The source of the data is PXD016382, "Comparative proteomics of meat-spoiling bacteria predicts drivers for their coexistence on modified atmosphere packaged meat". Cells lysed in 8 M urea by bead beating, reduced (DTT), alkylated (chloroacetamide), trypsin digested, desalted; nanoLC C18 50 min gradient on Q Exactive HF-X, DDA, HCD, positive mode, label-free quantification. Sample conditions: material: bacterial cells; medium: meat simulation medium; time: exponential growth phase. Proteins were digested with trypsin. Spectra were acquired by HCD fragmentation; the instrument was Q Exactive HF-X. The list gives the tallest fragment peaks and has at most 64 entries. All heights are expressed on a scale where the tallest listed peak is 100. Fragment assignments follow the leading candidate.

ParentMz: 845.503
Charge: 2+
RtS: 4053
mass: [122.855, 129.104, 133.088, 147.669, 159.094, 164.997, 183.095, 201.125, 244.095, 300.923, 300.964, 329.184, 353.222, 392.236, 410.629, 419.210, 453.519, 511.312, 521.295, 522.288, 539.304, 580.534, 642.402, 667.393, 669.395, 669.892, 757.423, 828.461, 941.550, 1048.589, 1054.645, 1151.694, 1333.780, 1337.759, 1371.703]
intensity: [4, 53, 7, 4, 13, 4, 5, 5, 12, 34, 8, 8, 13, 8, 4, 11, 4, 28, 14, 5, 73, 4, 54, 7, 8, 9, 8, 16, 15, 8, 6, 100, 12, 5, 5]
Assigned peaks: 642.40 y6, 757.42 y7 +D, 828.46 y8 +A, 941.55 y9 +L, 1054.65 y10 +I, 1151.69 y11 +P, 1337.76 y12 +W, 669.40 y12++, 353.22 b3 +[Gln->pyro-Glu]-QIK, 539.30 b4 +W, 1048.59 b9, 521.30 b4-H2O, 511.31 a4, 201.13 int(LS), 159.09 W immonium, 669.89 y12++ isotope
Proposed peptide: [Gln->pyro-Glu]-QIKWPILADPLSGLR [almost certain]
Modifications: cyclisation to pyroglutamate on the N-terminus | Formula: C80H128N20O20 | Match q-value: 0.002 | From protein: 2-succinyl-5-enolpyruvyl-6-hydroxy-3-cyclohexene-1-carboxylate synthase (menD, A0A7Z8CZF7) | Location: 245-259 | Taxon: Carnobacterium divergens | Neutral mass: 1688.991 Da